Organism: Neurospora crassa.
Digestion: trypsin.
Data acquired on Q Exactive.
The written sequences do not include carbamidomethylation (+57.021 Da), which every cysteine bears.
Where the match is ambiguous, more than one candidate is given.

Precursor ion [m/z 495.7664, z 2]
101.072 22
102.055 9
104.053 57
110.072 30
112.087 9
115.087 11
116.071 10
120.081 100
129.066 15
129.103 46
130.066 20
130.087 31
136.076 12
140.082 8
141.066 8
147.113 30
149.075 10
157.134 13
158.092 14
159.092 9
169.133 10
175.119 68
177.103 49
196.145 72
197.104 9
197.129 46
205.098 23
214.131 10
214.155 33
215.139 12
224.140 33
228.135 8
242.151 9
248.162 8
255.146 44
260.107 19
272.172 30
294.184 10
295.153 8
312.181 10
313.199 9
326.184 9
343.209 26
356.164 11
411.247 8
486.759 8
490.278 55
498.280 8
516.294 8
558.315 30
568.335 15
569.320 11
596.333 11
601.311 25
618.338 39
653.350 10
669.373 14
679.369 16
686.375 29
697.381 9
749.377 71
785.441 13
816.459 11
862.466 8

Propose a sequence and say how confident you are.
QLMQFAPR (very likely, 90%)

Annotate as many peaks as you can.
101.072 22 a1
102.055 9 ?
104.053 57 imm(M)
110.072 30 ?
112.087 9 imm(R-NH3)
115.087 11 ?
116.071 10 ?
120.081 100 imm(F)
129.066 15 ?
129.103 46 ?
130.066 20 ?
130.087 31 ?
136.076 12 ?
140.082 8 ?
141.066 8 ?
147.113 30 ?
149.075 10 ?
157.134 13 ?
158.092 14 y1-NH3
159.092 9 ?
169.133 10 ?
175.119 68 y1
177.103 49 ?
196.145 72 ?
197.104 9 ?
197.129 46 ?
205.098 23 ?
214.131 10 ?
214.155 33 a2
215.139 12 ?
224.140 33 b2-H2O
228.135 8 ?
242.151 9 b2
248.162 8 ?
255.146 44 y2-NH3
260.107 19 internal MQ
272.172 30 y2
294.184 10 ?
295.153 8 ?
312.181 10 ?
313.199 9 ?
326.184 9 y3-NH3
343.209 26 y3
356.164 11 b3-NH3
411.247 8 ?
486.759 8 precursor-H2O(2+)
490.278 55 y4
498.280 8 ?
516.294 8 ?
558.315 30 ?
568.335 15 ?
569.320 11 ?
596.333 11 ?
601.311 25 y5-NH3
618.338 39 y5
653.350 10 ?
669.373 14 ?
679.369 16 ?
686.375 29 ?
697.381 9 ?
749.377 71 y6
785.441 13 ?
816.459 11 ?
862.466 8 y7

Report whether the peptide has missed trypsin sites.
There are none.

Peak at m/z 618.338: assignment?
The peak at m/z 618.338 comes from y5, that is, the last 5 residues (QFAPR), charge 1+.

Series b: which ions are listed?
b2.

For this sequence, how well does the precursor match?
The error is +6.6 ppm, given a calculated m/z of 495.7631.